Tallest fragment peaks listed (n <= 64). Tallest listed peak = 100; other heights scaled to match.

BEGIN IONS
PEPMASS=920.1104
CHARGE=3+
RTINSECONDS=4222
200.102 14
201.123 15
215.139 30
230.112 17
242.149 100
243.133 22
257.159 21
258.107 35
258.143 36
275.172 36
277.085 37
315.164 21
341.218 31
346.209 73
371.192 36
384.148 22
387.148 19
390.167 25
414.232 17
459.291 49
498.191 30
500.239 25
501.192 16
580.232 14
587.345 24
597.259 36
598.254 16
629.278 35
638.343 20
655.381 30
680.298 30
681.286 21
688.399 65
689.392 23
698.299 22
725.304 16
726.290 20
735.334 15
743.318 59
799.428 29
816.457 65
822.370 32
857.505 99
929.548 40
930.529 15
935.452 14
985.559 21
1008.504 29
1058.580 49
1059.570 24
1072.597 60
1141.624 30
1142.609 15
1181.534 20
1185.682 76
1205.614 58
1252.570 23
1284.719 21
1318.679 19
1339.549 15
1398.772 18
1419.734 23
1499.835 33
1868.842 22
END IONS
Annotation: 200.102 int AQ | 201.123 int VT | 215.139 a2 | 230.112 int QT | 243.133 b2 | 257.159 y2-H2O | 258.107 int EQ | 258.143 y2-NH3 | 275.172 y2 | 277.085 int M(ox)E | 315.164 int NVT | 346.209 y3 | 371.192 b3 | 384.148 int PGND | 387.148 int EQE | 390.167 int IM(ox)E | 414.232 int TQLA | 459.291 y4 | 498.191 int PGNDN | 500.239 b4 | 501.192 int QEEN | 587.345 y5 | 597.259 int PGNDNV | 629.278 b5 | 688.399 y6 | 725.304 b6-H2O | 726.290 b6-NH3 | 743.318 b6 | 799.428 y7-NH3 | 816.457 y7 | 822.370 b7-H2O | 929.548 y8 | 1008.504 y18++ | 1058.580 y9 | 1141.624 y10-CH4SO | 1205.614 y10 | 1318.679 y11 | 1419.734 y12
ID: LEQEENPGNDNVTIM(ox)ELQTQLAQK [99%]
Modifications: oxidation on M15
Intensity explained: 61%
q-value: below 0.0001
From protein: Golgin subfamily A member 4 (GOLGA4, Q13439)
Position in protein: 2092-2115
Organism: Homo sapiens
Neutral mass: 2757.309 Da
Order not fixed by the main ion series: L1-E2, P7-V12, Q23-K24
Probable co-eluting peptide: LQVTNVLSQPLTQATVK, 2+, precursor 920.53. Ions: 242.149 b2 | 341.218 b3 | 857.505 y8 | 985.559 y9 | 1072.597 y10 | 1185.682 y11 | 1499.835 y14

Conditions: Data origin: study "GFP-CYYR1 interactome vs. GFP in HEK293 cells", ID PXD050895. Sample origin: Homo sapiens. Recorded for this sample: strain: HEK293; material: cell lysate; extract: GFP-Trap affinity pull-down. The protein sample was treated with trypsin for digestion. Mass spectrometer Q Exactive HF-X, fragmentation HCD.